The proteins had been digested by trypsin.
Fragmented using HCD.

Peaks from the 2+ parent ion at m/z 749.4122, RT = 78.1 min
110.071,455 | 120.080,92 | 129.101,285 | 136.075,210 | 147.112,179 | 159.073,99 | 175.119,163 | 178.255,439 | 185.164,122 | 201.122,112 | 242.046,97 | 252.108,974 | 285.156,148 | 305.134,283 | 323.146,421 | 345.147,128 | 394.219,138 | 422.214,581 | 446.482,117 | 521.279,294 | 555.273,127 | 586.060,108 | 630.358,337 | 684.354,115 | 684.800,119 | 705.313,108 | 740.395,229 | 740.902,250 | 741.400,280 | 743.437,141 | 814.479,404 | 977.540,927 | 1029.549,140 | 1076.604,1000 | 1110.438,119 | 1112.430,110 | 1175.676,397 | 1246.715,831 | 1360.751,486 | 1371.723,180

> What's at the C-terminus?
It is arginine (R).

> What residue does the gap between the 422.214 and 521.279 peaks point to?
The residue matching the gap of 99.065 is valine (V), residue mass 99.068.

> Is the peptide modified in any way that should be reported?
No, none to report.

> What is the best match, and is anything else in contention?
1. HNAVVYAIGSTIPR (99%)

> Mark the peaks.
110.071 Imm-H
136.075 Imm-Y
175.119 y1
252.108 b2
285.156 internal NAV
305.134 b3-H2O
323.146 b3
394.219 a4
422.214 b4
521.279 b5
630.358 y6
684.354 b6
740.395 prec-H2O 2+
740.902 prec-NH3 2+
741.400 prec-NH3 2+ isotope
743.437 y7
814.479 y8
977.540 y9
1076.604 y10
1175.676 y11
1246.715 y12
1360.751 y13

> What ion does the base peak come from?
The m/z 1076.604 peak is y10, meaning the last 10 residues (VYAIGSTIPR), charge 1+.

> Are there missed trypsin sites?
None present.

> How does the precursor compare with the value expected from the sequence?
Theory gives m/z 749.4123; the error is then -0.1 ppm.